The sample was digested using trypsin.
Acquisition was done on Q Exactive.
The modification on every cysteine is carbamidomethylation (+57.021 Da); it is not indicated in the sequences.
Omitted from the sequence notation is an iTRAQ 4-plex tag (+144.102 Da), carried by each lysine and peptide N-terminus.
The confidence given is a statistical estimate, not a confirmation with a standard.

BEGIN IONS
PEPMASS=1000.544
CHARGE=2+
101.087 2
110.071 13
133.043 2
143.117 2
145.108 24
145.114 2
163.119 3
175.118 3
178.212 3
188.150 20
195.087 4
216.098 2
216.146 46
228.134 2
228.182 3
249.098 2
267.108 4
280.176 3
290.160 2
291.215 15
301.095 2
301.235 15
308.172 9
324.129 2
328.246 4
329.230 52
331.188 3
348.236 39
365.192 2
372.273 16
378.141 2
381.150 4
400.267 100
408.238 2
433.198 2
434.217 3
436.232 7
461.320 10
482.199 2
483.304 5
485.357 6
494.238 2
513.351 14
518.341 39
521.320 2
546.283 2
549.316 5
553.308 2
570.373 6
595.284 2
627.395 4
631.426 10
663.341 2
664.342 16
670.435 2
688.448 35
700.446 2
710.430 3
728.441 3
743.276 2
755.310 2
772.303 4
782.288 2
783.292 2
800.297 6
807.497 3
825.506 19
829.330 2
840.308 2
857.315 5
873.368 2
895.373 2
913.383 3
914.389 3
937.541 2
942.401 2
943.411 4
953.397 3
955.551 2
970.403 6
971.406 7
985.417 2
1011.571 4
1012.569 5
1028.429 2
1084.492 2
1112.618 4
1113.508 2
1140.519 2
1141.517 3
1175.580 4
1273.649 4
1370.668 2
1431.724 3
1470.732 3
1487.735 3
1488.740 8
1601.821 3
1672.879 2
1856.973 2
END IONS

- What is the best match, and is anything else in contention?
  ALALGGTCTGEHGIGLGK [99%]

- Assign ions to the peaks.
  400.267 [b3] | 329.230 [b2] | 216.146 [b1] | 348.236 [y2] | 518.341 [y4] | 688.448 [y6] | 145.108 [intact tag] | 188.150 [a1] | 825.506 [y7] | 372.273 [a3] | 291.215 [y1] | 301.235 [a2] | 513.351 [b4] | 110.071 [imm H] | 631.426 [y5] | 461.320 [y3] | 308.172 [int. HGI] | 570.373 [b5] | 485.357 [a4] | 1012.569 [y9+i] | 195.087 [int. HG] | 1011.571 [y9] | 1175.580 [b11] | 267.108 [int. EH] | 381.150 [int. GEHG] | 627.395 [b6] | 1112.618 [y10] | 710.430 [b7-H2O] | 728.441 [b7] | 1487.735 [y14] | 324.129 [int. GEH] | 228.134 [int. LGG] | 365.192 [int. HGIG] | 133.043 [imm C(cam)] | 249.098 [int. EH-H2O] | 216.098 [int. GGT] | 700.446 [a7]

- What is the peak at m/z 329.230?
  The identity of the m/z 329.230 peak is b2: the first 2 residues (AL), charge 1+.

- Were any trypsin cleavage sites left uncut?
  No site was missed.